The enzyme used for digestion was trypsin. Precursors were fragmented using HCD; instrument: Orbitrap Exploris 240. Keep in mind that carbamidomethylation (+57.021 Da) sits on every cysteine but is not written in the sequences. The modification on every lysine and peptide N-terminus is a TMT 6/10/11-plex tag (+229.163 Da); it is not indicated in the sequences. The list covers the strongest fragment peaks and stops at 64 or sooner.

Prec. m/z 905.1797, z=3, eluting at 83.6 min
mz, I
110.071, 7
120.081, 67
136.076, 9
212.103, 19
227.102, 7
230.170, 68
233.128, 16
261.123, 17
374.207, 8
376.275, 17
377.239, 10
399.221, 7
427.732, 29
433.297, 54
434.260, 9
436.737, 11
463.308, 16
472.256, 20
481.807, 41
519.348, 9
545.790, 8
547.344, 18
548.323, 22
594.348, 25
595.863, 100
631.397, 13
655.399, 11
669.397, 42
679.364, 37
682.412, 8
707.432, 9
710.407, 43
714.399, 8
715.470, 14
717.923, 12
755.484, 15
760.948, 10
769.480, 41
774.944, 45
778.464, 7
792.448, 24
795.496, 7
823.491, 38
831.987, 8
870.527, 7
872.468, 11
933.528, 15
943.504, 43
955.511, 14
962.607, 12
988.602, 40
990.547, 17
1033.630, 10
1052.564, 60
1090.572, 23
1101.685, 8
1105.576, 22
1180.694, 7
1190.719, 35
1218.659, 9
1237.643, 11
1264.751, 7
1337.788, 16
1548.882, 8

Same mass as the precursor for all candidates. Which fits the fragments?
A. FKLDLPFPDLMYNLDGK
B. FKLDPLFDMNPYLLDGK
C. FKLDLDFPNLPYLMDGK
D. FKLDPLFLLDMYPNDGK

Select C (FKLDLDFPNLPYLMDGK). Matching the b and y ions to the spectrum gives 6 for A, 7 for B, 17 for C and 6 for D.

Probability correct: 0.99
Peak annotations: imm. F at 120.081, imm. Y at 136.076, internal PN at 212.103, intact tag at 230.170, internal PY-CO at 233.128, internal PY at 261.123, internal LPY at 374.207, y(1) at 376.275, b(1) at 377.239, y(2) at 433.297, internal FPNL at 472.256, b(4) 2+ at 481.807, y(3) at 548.323, b(6) 2+ at 595.863, b(7) 2+ at 669.397, y(4) at 679.364, b(8) 2+ at 717.923, b(9) 2+ at 774.944, y(5) at 792.448, y(6) at 955.511, b(4) at 962.607, y(7) at 1052.564, b(6) at 1190.719, b(7) at 1337.788, b(9) at 1548.882